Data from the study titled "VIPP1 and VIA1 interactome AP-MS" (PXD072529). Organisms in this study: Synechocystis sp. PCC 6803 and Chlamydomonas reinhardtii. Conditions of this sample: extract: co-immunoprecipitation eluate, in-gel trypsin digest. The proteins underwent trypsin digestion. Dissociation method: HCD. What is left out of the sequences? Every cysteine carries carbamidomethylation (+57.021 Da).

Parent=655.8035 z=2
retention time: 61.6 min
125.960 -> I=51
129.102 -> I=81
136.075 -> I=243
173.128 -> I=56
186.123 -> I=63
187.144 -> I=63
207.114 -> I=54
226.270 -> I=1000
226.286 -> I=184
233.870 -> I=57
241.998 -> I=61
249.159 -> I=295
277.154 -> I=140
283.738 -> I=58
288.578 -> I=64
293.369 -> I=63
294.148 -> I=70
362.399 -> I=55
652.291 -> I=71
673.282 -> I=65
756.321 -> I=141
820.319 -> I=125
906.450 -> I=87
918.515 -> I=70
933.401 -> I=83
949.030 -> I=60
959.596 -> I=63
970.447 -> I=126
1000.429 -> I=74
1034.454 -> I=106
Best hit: LYTLM(+15.99)DTYM(+15.99)K (high, 99%)
Elemental formula: C58H91N11O19S2; Theoretical neutral mass: 1309.5934 Da; Share of listed intensity explained: 40%; Cleavages seen: 5 of 9; Observed mass: 1309.592 Da; Order not shown by the fragments: L1-Y2, D6-Y8, M9-K10
Assigned peaks: y1-H2O 129.102, immonium Y 136.075, a2 249.159, b2 277.154, y2 294.148, y5 673.282, y6-CH4SO 756.321, y6 820.319, y7 933.401, y8-CH4SO 970.447, y8 1034.454